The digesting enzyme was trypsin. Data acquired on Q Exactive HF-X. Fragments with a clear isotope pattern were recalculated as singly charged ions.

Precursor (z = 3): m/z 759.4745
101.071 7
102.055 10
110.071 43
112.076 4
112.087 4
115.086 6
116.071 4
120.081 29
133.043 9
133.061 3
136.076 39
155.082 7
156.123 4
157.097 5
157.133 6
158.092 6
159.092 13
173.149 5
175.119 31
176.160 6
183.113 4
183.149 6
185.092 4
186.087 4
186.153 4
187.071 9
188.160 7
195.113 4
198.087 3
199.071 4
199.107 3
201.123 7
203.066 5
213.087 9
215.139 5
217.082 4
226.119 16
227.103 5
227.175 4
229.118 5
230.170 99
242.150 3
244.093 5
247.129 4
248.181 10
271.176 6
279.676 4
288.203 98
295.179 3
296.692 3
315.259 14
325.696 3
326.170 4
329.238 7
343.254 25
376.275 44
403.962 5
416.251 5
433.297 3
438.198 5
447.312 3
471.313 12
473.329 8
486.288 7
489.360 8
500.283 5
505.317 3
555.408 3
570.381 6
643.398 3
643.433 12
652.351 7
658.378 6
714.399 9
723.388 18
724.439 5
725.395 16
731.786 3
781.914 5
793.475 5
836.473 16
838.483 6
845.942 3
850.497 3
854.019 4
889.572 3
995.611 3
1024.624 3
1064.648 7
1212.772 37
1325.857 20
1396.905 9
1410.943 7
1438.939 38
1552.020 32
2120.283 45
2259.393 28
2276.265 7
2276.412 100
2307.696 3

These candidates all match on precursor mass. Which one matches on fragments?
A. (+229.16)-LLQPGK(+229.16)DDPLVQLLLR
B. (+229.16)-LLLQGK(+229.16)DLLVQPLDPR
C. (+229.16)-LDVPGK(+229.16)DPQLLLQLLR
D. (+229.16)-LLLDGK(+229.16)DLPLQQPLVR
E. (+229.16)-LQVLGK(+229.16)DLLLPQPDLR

E ((+229.16)-LQVLGK(+229.16)DLLLPQPDLR). Totals of matched b and y ions: 3 for A, 5 for B, 3 for C, 2 for D and 14 for E.

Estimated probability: 99%
Fragment ions:
- 101.071: immonium Q
- 112.087: immonium R-NH3
- 158.092: y_1-NH3
- 175.119: y_1
- 230.170: tag ion
- 271.176: y_2-NH3
- 288.203: y_2
- 315.259: a_1
- 326.170: internal-PDL
- 343.254: b_1
- 438.198: internal-PQPD
- 471.313: b_2
- 500.283: y_4
- 570.381: b_3
- 643.398: internal-LGK(+229.16)D
- 725.395: y_6
- 838.483: y_7
- 854.019: y_13²⁺
- 1064.648: y_9
- 1212.772: b_7
- 1325.857: b_8
- 1410.943: a_9
- 1438.939: b_9
- 1552.020: b_10
- 2276.412: precursor